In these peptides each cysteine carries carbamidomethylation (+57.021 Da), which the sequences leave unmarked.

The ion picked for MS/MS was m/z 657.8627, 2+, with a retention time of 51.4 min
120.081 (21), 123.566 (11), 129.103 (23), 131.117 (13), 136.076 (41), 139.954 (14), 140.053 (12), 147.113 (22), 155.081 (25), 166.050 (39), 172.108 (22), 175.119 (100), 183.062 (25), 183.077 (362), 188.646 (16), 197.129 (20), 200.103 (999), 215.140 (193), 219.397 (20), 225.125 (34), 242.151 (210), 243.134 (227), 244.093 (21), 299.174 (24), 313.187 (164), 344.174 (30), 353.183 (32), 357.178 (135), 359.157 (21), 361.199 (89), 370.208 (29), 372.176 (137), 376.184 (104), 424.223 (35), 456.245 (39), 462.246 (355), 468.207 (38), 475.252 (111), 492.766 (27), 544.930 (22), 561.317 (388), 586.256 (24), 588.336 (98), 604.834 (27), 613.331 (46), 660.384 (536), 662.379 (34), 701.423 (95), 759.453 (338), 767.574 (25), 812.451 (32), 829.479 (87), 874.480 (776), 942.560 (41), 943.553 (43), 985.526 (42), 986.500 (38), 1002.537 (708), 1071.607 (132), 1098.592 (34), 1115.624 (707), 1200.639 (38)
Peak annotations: 200.103 b(2), 874.480 y(7), 1002.537 y(8), 1115.624 y(9), 660.384 y(5), 561.317 y(4), 183.077 b(2)-NH3, 462.246 y(3), 759.453 y(6), 242.151 internal QL, 313.187 b(3), 357.178 internal LQD, 175.119 y(1), 361.199 y(2), 456.245 internal LQDV, 424.223 b(4)-NH3, 1098.592 y(9)-NH3, 344.174 y(2)-NH3, 370.208 internal QLQ, 492.766 y(8)-H2O²⁺, 172.108 a(2), 244.093 internal QD
Top hit: AQLQDVVVTWR
Certainty: 99%
Molecular formula: C59H95N17O17 | Intensity explained: 75% | From protein: Immunoglobulin-like domain-containing receptor 1 (ILDR1, Q86SU0) | Protein positions: 51-61 | Species: Homo sapiens | Measured neutral mass: 1313.711 Da | Order taken from the database: A1-Q2

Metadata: Sample from Homo sapiens. Peptides were fragmented with HCD.